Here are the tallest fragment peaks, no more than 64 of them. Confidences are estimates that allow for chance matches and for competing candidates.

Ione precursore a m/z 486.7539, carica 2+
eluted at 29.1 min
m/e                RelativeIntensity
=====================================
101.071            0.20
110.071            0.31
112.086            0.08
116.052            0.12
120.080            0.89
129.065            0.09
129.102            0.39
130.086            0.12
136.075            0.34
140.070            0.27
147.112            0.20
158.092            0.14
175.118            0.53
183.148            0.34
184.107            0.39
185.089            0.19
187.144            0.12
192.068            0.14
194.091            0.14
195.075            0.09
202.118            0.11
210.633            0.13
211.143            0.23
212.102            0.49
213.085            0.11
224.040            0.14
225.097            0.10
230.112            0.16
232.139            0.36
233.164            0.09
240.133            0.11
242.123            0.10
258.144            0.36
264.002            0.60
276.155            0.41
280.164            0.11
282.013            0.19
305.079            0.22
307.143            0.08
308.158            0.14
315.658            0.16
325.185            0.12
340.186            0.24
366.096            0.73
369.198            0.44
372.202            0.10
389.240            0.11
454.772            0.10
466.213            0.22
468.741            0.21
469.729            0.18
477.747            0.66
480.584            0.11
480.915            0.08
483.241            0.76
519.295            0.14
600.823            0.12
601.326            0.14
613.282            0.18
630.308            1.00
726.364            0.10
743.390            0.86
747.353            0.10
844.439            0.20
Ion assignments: a1+ (101.071) | imm. H (110.071) | imm. R-NH3 (112.086) | imm. F (120.080) | y1-NH3+ (158.092) | y1+ (175.118) | a2+ (202.118) | b2-H2O+ (212.102) | b2-NH3+ (213.085) | b2+ (230.112) | y2+ (232.139) | y4++ (242.123) | y5-NH3++ (307.143) | y5++ (315.658) | b3-H2O+ (325.185) | y3+ (369.198) | y6++ (372.202) | y4-NH3+ (466.213) | precursor-H2O++ (477.747) | y4+ (483.241) | y5-NH3+ (613.282) | y5+ (630.308) | y6-NH3+ (726.364) | y6+ (743.390) | y7+ (844.439)
Ranked matches:
1. QTLFNHGR | 0.99
Modifications: none | Molecular formula: C42H65N15O12 | Matched intensity: 51% | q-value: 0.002 | Measured neutral mass: 971.493 Da | Peptide ends: one end was not made by the enzyme

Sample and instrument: Digestion of the proteins employed trypsin. The spectra were recorded on Q Exactive HF.